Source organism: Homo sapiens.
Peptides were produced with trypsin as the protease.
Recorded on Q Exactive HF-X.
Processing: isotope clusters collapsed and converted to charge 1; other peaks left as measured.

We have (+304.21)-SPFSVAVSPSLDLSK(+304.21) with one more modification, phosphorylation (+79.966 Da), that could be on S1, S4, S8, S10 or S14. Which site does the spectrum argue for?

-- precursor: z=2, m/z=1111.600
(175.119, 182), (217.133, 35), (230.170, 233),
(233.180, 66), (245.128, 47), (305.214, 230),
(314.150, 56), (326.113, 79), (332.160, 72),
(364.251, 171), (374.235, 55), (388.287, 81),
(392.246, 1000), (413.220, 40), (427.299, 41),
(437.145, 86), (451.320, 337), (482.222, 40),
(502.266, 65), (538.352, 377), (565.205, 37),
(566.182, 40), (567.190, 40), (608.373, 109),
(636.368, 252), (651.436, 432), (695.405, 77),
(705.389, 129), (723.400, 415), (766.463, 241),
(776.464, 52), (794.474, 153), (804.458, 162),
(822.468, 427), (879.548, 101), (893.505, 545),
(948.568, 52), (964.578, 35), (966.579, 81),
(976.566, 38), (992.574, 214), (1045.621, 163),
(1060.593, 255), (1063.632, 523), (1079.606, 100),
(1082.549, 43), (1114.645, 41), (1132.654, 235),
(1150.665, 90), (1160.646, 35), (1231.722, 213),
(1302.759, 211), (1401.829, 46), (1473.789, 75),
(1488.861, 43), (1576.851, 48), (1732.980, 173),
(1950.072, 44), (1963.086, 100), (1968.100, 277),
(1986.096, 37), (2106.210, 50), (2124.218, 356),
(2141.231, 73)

It is on S8, making the peptide (+304.21)-SPFSVAVS(+79.97)PSLDLSK(+304.21). The modification must be on S8, not on S10, to fit y6 at 966.579 and y7 at 1063.632. S8 accounts for b4 at 723.400, b5 at 822.468 and b6 at 893.505, which S4 cannot do. Supporting ion data: y2 at 538.352, y3 at 651.436 and y7 at 1063.632. Fit: S8, not S14.

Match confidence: fairly high
Peaks accounted for: int PF-CO (217.133), int PF (245.128), tag ion (305.214), int PFS-H2O (314.150), int PFS (332.160), a1 (364.251), b1 (392.246), y1 (451.320), int PFSVA (502.266), y2 (538.352), a3 (608.373), b3 (636.368), y3 (651.436), a4 (695.405), b4-H2O (705.389), b4 (723.400), y4 (766.463), a5 (794.474), b5-H2O (804.458), b5 (822.468), y5 (879.548), b6 (893.505), y6-H2O (948.568), a7 (964.578), y6 (966.579), b7 (992.574), y7-H2O (1045.621), y7 (1063.632), y8-H3PO4 (1132.654), y9-H3PO4 (1231.722), y10-H3PO4 (1302.759), y11-H3PO4 (1401.829), b12-H3PO4 (1473.789), y12-H3PO4 (1488.861), y14-H3PO4 (1732.980)